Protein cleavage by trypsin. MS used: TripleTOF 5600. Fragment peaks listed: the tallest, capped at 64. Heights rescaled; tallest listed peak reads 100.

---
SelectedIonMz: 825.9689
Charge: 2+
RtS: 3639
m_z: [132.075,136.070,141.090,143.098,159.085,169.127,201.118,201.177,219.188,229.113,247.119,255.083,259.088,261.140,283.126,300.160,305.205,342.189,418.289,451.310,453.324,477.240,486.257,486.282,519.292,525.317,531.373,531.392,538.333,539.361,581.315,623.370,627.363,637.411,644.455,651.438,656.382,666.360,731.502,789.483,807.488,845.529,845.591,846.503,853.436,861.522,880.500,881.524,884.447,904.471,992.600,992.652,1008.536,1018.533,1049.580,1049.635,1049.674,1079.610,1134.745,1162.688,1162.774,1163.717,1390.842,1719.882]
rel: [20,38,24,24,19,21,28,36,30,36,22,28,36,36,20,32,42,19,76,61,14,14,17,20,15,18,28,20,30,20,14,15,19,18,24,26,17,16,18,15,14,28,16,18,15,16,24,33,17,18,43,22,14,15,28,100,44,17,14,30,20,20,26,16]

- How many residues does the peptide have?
  A total of 12 residues.

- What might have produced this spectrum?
  [iTRAQ8plex]-ILLSNFGILDLE
Posterior probability: 0.99

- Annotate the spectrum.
  - 261.14: y2 +LE
- 418.29: b1 +[iTRAQ8plex]-I
- 531.37: b2 +L
- 644.46: b3 +L
- 731.50: b4 +S
- 845.53: b5 +N
- 992.60: b6 +F
- 1049.64: b7 +G
- 1162.69: b8 +I
- 1390.84: b10 +LD

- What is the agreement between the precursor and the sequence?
  Theoretical m/z = 825.9846, thus error = -19.0 ppm.